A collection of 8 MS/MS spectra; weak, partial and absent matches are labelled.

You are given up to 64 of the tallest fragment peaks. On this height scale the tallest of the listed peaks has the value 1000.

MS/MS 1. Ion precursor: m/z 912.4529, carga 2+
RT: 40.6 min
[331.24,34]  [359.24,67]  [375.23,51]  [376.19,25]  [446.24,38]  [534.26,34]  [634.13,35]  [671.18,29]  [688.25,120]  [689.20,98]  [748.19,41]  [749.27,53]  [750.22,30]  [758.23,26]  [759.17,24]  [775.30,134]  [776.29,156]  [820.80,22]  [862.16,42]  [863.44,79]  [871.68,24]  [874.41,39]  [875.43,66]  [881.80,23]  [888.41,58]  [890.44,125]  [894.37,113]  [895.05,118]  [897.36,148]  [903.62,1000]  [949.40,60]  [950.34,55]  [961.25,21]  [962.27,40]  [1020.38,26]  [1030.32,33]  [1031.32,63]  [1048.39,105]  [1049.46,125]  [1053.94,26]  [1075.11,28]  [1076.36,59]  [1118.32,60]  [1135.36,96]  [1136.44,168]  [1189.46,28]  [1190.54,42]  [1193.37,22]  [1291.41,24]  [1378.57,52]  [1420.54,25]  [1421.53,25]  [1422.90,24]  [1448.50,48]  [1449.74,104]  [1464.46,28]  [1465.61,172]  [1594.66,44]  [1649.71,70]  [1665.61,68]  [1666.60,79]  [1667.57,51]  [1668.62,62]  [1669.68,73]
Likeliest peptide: (tmt)-ESSTNN(deam)SVSPSESLR
Confidence in the match: 50%
Alternatives: (tmt)-ESSTN(deam)NSVSPSESLR, probability 30%; (tmt)-ESSTNNSVSPSESLR isolated at M+1, probability 5%
A deamidated peptide is hard to tell from a heavier isotope of the unmodified one.
Ions assigned under the best match: y3 +SLR (375.23), y6 +PSE (688.25), y7 +S (775.30), y8 +V (874.41), y11 +NN(deam)S (1190.54), y13 +ST (1378.57), y14 +S (1465.61), b1 +(tmt)-E (359.24), b2 +S (446.24), b4 +ST (634.13), b5 +N (748.19), b6 +N(deam) (863.44), b7 +S (950.34), b8 +V (1049.46), b9 +S (1136.44), b12 +PSE (1449.74), b14 +SL (1649.71), y6-NH3 (671.18), y7-NH3 (758.23), y14-NH3 (1448.50), a1 (331.24), precursor-H2O^2+ (903.62)

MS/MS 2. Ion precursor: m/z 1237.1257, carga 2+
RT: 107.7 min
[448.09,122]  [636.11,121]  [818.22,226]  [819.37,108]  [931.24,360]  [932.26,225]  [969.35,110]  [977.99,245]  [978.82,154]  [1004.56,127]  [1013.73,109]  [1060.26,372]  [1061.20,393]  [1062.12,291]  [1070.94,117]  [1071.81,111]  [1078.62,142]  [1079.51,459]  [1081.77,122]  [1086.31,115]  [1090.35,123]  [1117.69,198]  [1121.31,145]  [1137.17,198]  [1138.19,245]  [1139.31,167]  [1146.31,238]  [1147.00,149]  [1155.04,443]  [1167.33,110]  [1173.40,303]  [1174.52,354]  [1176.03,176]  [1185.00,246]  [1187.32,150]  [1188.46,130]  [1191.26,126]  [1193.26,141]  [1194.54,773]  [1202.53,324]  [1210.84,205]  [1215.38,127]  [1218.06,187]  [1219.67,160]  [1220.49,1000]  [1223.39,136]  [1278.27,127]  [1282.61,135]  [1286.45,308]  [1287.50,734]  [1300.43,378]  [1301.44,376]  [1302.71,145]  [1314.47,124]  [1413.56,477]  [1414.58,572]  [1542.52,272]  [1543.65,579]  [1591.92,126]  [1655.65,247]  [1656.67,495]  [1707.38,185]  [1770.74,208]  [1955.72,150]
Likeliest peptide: (tmt)-ATYATSDFTLLELNNAANPAF
Confidence in the match: 90%
Alternatives: n/a
Molecular formula: C109[13C]4H170N25[15N]O36
Precursor error: -0.3 ppm
Ions assigned: y4 (448.09), y8 (818.22), y9 +L (931.24), y10 +E (1060.26), y11 +L (1173.40), y12 +L (1286.45), b4 (636.11), b8 (1086.31), b9 +T (1187.32), b10 +L (1300.43), b11 +L (1413.56), b12 +E (1542.52), b13 +L (1655.65), y8 isotope (819.37), y9 isotope (932.26), b9 isotope (1188.46), b10 isotope (1301.44)

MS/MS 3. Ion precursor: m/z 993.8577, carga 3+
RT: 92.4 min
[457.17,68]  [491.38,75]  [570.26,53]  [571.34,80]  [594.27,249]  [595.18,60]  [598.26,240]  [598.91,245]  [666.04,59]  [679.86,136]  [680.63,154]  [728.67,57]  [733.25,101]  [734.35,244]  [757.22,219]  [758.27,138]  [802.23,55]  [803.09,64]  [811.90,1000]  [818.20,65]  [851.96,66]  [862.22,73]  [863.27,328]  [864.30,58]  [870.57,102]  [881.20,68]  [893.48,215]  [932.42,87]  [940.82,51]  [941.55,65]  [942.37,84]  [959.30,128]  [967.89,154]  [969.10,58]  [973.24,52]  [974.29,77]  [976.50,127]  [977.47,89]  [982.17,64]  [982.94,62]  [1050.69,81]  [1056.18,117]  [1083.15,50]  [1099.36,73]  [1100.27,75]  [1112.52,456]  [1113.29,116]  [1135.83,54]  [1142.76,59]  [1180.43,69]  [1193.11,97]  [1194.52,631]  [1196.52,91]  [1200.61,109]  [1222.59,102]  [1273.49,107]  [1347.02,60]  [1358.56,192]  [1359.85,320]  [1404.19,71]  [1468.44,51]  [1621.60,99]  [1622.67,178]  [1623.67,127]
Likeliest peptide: (tmt)-H(cam)VPVVYVDYPGPASLTQIYGTFNR
Confidence in the match: 65%
Alternatives: n/a
Ions assigned: y5 (594.27), y6 +Y (757.22), y7 +I (870.57), y9 +TQ (1099.36), y13^2+ (734.35), y15 +PG (1621.60), y15^2+ (811.90), y21^2+ (1180.43), b6^2+ (491.38), b8^2+ +VD (598.26), b9 +Y (1358.56), b9^2+ (679.86), b15^2+ (940.82), b18^2+ +TQI (1112.52), b20^2+ +YG (1222.59), y10-H2O (1194.52), y5 isotope (595.18), y6 isotope (758.27)

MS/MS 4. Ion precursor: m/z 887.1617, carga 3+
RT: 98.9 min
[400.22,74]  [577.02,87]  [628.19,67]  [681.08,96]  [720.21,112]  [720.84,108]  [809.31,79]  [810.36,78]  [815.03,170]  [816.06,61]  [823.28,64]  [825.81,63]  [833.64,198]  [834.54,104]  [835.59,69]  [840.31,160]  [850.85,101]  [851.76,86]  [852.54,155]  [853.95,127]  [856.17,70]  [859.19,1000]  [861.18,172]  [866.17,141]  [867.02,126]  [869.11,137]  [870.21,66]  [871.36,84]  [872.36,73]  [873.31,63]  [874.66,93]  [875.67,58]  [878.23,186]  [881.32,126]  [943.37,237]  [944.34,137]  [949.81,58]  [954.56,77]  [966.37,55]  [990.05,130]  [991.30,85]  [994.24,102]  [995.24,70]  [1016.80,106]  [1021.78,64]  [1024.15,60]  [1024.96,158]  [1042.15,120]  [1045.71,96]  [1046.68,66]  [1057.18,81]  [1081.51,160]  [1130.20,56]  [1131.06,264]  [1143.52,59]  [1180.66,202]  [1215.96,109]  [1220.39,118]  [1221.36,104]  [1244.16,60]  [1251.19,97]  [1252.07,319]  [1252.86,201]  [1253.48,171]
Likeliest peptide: (tmt)-AVVETVDNLLRPEALESW(diox)K(tmt)
Confidence in the match: 90%
Alternatives: n/a
Molecular formula: C113[13C]8H197N27[15N]2O37
Precursor error: -0.1 ppm
Ions assigned: y8 (1220.39), y12^2+ (859.19), y14^2+ +VD (966.37), y15^2+ +T (1016.80), y16^2+ +E (1081.51), y17^2+ +V (1131.06), b2 +(tmt)-AV (400.22), b4 +VE (628.19), b7 +TVD (943.37), b11^2+ (720.84), b13^2+ +PE (833.64), b14^2+ +A (869.11), b16^2+ +LE (990.05), b9-H2O^2+ (577.02), precursor-H2O^3+ (881.32), b7 isotope (944.34), y8 isotope (1221.36)

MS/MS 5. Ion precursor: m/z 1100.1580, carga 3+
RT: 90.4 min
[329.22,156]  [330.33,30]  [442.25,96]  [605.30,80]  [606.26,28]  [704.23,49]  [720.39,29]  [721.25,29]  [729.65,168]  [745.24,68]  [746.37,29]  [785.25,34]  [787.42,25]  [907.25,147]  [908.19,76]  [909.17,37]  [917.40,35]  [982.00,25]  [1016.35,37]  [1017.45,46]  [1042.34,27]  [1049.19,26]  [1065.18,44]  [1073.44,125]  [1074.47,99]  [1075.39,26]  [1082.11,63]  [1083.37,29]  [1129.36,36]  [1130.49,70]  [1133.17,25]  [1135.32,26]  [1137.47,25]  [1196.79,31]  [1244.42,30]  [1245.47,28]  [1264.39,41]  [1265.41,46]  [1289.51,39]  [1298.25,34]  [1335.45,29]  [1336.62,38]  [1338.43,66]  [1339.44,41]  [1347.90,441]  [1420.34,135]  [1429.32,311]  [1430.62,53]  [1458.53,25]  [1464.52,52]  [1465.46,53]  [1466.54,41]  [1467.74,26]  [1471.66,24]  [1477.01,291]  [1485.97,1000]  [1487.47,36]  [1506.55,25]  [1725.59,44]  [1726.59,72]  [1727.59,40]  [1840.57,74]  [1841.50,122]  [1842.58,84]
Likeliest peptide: (tmt)-TC(cam)ETGEPMEAETC(cam)DPGTEGPSQVYLPGR isolated at M+1
Confidence in the match: 85%
Alternatives: (tmt)-TC(cam)ETGEPMEAETC(cam)DPGTEGPSQ(deam)VYLPGR, probability 10%
A deamidated peptide is hard to tell from a heavier isotope of the unmodified one.
Molecular formula: C133[13C]4H214N35[15N]O52S3
Ions assigned under the best match: y3 +PGR (329.22), y4 +L (442.25), y5 +Y (605.30), y6 +V (704.23), y9 +PSQ (1016.35), y10 +G (1073.44), y14^2+ (729.65), y17^2+ +TC(cam)D (917.40), y18^2+ +E (982.00), y19^2+ +A (1017.45), y20^2+ +E (1082.11), b4 (721.25), b6 +GE (907.25), b8 +PM (1135.32), b9 +E (1264.39), b10 +A (1335.45), b11 +E (1464.52), b13 +TC(cam) (1725.59), b14 +D (1840.57), y5 isotope (606.26), b6 isotope (908.19), y10 isotope (1074.47), b11 isotope (1465.46)

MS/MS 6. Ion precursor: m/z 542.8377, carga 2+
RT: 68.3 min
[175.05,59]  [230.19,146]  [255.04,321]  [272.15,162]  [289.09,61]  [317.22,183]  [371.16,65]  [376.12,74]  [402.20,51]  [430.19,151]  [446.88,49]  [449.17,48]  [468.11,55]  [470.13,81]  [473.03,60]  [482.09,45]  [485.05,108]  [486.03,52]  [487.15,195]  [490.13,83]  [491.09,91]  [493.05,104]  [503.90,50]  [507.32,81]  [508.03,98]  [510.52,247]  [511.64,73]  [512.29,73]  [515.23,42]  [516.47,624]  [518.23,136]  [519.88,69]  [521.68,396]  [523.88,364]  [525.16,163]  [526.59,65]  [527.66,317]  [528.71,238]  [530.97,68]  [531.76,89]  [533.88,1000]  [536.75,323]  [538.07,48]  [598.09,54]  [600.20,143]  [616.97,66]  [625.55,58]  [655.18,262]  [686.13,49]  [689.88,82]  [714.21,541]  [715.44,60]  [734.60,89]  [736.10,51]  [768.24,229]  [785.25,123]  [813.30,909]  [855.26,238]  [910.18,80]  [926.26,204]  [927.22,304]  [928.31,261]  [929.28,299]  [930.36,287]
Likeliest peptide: (tmt)-SLGINVPR
Confidence in the match: 99%
Alternatives: n/a
Molecular formula: C45[13C]4H86N13[15N]O13
Precursor error: +0.5 ppm
Ions assigned: y1 +R (175.05), y2 +P (272.15), y3 +V (371.16), y4 +N (485.05), y5 +I (598.09), y6 +G (655.18), y7 +L (768.24), b1 +(tmt)-S (317.22), b2 +L (430.19), b3 +G (487.15), b4 +I (600.20), b5 +N (714.21), b6 +V (813.30), y4-NH3 (468.11), a1 (289.09), a2 (402.20), precursor-H2O^2+ (533.88)

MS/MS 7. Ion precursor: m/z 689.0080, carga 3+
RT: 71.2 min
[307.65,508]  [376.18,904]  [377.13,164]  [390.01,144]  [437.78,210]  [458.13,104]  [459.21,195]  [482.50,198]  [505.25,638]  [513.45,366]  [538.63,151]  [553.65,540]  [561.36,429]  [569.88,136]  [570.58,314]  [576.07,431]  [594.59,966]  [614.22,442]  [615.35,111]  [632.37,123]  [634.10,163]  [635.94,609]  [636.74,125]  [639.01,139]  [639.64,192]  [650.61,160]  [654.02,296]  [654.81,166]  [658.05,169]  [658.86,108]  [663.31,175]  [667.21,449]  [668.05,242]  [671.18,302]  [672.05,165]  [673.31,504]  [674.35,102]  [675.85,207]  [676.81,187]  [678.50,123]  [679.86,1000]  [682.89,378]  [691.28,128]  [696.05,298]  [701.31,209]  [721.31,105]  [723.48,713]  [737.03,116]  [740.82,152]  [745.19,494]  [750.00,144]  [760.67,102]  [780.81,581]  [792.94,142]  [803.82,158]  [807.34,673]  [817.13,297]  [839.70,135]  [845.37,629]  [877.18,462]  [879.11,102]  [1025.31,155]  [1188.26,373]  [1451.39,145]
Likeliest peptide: (tmt)-DIRPYC(triox)YWDAEK(tmt)
Confidence in the match: 90%
Alternatives: n/a
Molecular formula: C87[13C]8H139N19[15N]2O28S
Precursor error: -0.3 ppm
Ions assigned: y1 +K(tmt) (376.18), y2 +E (505.25), y3 +A (576.07), y4 +D (691.28), y5 +W (877.18), y9 (1451.39), b2 +(tmt)-DI (458.13), b3 +R (614.22), b3^2+ (307.65), b5^2+ +PY (437.78), b6 +C(triox) (1025.31), b6^2+ (513.45), b7 +Y (1188.26), b7^2+ (594.59), b9^2+ +WD (745.19), b10^2+ +A (780.81), b11^2+ +E (845.37), precursor-H2O^3+ (682.89), y1 isotope (377.13), b3 isotope (615.35)

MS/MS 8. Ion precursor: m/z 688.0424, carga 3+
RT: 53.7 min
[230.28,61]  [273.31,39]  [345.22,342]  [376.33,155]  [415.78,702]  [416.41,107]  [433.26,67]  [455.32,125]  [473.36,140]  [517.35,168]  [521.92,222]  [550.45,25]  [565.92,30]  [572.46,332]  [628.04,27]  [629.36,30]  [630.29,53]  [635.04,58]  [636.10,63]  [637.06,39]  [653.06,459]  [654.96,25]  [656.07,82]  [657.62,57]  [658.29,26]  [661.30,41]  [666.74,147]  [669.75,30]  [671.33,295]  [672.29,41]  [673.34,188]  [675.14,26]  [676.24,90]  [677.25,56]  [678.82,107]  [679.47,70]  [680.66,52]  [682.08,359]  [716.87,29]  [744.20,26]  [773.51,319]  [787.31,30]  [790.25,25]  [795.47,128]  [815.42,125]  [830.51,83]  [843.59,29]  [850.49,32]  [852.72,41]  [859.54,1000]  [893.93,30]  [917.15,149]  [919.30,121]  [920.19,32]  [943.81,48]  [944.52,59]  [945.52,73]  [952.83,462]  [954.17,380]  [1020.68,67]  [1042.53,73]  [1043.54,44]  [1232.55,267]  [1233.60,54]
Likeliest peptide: (tmt)-N(deam)GDIC(cam)ETPDK(tmt)PK(tmt)
Confidence in the match: 99%
Alternatives: n/a
Molecular formula: C80[13C]12H151N18[15N]3O29S
Precursor error: +1.6 ppm
Ions assigned: y1 +K(tmt) (376.33), y2 +P (473.36), y3 +K(tmt) (830.51), y3^2+ (415.78), y4 +D (945.52), y5^2+ +P (521.92), y6^2+ +T (572.46), y8^2+ +C(cam)E (716.87), y9^2+ +I (773.51), y11^2+ +GD (859.54), b1 +(tmt)-N(deam) (345.22), b3 +GD (517.35), b4 +I (630.29), b5 +C(cam) (790.25), b6 +E (919.30), b9 +TPD (1232.55), b10^2+ +K(tmt) (795.47), y2-H2O (455.32), y11-H2O^2+ (850.49), precursor-H2O^3+ (682.08), b6 isotope (920.19), b9 isotope (1233.60)

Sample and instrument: Sample species: Mus musculus. Proteins were cut into peptides with trypsin. Fragmentation was done with CID. Expect fragment mass errors of up to 0.5 m/z.